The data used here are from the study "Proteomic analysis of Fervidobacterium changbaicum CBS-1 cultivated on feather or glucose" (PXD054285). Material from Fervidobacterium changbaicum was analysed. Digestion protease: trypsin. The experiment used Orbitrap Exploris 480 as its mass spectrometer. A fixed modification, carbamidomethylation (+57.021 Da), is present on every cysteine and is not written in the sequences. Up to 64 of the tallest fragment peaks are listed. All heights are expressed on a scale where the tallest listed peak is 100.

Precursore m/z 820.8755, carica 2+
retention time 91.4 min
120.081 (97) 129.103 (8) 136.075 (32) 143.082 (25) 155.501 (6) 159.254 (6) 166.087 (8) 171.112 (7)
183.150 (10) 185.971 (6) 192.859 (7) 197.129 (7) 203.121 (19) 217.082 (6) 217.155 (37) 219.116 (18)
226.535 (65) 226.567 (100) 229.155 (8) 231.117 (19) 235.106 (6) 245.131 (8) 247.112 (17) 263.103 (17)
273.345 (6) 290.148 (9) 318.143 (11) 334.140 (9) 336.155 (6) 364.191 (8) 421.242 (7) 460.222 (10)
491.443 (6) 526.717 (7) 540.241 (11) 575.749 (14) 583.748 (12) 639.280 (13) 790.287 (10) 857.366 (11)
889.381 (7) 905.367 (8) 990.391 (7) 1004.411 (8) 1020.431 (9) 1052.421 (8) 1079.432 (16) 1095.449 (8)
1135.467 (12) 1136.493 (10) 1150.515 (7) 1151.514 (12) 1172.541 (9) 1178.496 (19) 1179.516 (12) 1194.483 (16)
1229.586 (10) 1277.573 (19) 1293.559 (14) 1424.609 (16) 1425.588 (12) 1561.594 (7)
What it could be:
  AAFDYAMDHGVVM[Oxidation]VV (95%)
PTMs: oxidation on M13
Monoisotopic mass: 1639.7375 Da
Intensity explained: 33%
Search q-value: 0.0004
Protein's organism: Fervidobacterium changbaicum
Cleavage: one end was not made by the enzyme
Order not shown by the fragments: D4-A6, M7-G10
Peak labels: 120.08 [F immonium] | 136.08 [Y immonium] | 143.08 [b2] | 217.16 [y2] | 290.15 [b3] | 334.14 [internal AFD] | 364.19 [y3] | 639.28 [b6] | 1004.41 [b9-H2O] | 1079.43 [b10] | 1178.50 [b11] | 1277.57 [b12] | 1424.61 [b13]